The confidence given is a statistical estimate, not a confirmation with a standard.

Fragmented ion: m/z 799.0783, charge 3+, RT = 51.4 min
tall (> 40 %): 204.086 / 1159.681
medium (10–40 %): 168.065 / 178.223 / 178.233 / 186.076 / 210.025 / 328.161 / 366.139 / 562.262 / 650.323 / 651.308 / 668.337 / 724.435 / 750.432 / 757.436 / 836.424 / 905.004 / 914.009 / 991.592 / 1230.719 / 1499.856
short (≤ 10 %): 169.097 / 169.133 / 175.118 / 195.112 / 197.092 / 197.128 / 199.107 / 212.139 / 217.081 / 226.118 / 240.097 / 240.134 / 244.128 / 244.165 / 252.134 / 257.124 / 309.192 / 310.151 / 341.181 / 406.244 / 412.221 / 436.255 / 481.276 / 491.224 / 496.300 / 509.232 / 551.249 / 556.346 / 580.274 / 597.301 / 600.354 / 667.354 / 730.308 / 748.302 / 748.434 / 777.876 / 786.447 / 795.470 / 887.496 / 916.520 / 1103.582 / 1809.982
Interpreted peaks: oxonium HexNAc-2H2O (168.07) | int. AP (169.10) | int. PV-CO (169.13) | oxonium HexNAc-H2O (186.08) | int. PV (197.13) | int. PT (199.11) | oxonium HexNAc (204.09) | int. TAA-H2O (226.12) | b2-NH3 (240.10) | int. AAP (240.13) | int. TAA (244.13) | y2 (244.17) | b2 (257.12) | b3-H2O (310.15) | b3 (328.16) | int. APTA (341.18) | oxonium HexHexNAc (366.14) | int. PAPVA (436.26) | int. PAAAVA (481.28) | y11^2 (496.30) | b5-NH3 (509.23) | y6 (556.35) | b6-NH3 (580.27) | b6 (597.30) | b7-H2O (650.32) | b7-NH3 (651.31) | b7 (668.34) | y8 (724.44) | y17^2 (750.43) | y9 (795.47) | b9 (836.42) | Y0^2 (914.01) | y11 (991.59) | b12 (1103.58) | y13 (1159.68) | y14 (1230.72) | y17 (1499.86)
Peptide: QQAPT(O-HexNAc2Hex1)AAPAPVAPAAAVAPK
Match probability: 90%
PTMs: O-linked sugar of composition HexNAc2Hex1 on T5
Precursor mass error: -1.5 ppm
Share of listed intensity explained: 70%
Precursor neutral mass: 2394.213 Da

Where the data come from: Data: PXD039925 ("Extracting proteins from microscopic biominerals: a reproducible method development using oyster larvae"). Taxon: Magallana hongkongensis. Sample details: material: larval shell; time: larva. Enzyme: trypsin. The instrument was Orbitrap Fusion Lumos, and the fragmentation method was HCD.